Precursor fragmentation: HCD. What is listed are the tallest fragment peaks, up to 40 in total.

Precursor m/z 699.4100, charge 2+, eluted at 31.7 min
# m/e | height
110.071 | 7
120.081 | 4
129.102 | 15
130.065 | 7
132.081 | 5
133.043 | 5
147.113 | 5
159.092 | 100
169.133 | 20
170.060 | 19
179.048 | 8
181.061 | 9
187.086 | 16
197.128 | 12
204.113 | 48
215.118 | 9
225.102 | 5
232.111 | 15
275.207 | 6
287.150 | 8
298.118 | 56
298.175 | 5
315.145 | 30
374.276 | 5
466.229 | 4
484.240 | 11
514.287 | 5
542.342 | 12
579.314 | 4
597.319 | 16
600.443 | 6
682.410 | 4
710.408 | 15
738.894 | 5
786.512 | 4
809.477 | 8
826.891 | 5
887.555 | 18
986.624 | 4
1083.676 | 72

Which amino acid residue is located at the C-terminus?
It is lysine (K).

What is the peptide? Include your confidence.
WQPVTADLIVKK
Match confidence: confident
Other contenders: none

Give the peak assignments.
129.102 [y1-H2O+] | 147.113 [y1+] | 159.092 [immonium W] | 169.133 [internal-PV-CO] | 197.128 [internal-PV] | 275.207 [y2+] | 287.150 [a2+] | 298.118 [b2-NH3+] | 298.175 [internal-PVT] | 315.145 [b2+] | 374.276 [y3+] | 484.240 [internal-PVTAD] | 542.342 [y10++] | 600.443 [y5+] | 786.512 [y7+] | 887.555 [y8+] | 986.624 [y9+] | 1083.676 [y10+]

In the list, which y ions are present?
y1, y2, y3, y5, y7, y8, y9 and y10.